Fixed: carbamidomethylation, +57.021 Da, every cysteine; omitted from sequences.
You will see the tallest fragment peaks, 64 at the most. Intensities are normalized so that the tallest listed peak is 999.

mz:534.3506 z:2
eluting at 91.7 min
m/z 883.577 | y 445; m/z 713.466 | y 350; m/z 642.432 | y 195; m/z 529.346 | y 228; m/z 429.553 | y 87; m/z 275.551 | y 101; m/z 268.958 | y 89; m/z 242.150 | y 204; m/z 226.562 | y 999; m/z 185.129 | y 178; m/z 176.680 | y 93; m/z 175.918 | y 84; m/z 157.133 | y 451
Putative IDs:
#1 ALGLALALLGR	firm, 99%
PTMs: none; Chemical formula: C49H90N14O12; Calculated mass: 1066.6863 Da; Mass error: +0.4 ppm; Share of listed intensity explained: 59%; Bond coverage: 5 of 10; Observed mass: 1066.687 Da; Order not shown by the fragments: A1-L2, A7-R11
Peak assignments:
157.133 a2
883.577 y9
713.466 y7
529.346 y5
242.150 b3
642.432 y6
185.129 b2

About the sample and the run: The study asks which enzymes the thermophilic anaerobic bacterium Fervidobacterium sp. 21710 uses to degrade chicken feather keratin. Cells were grown with feather or glucose as sole carbon source, and both the cellular proteome and the exoproteome were analysed by label-free shotgun proteomics and compared between feather and glucose cultures. Experimental condition: organism: Fervidobacterium sp; strain: DSM 21710; genome: CP126500. The protease used was trypsin. The spectra were recorded on Orbitrap Exploris 480.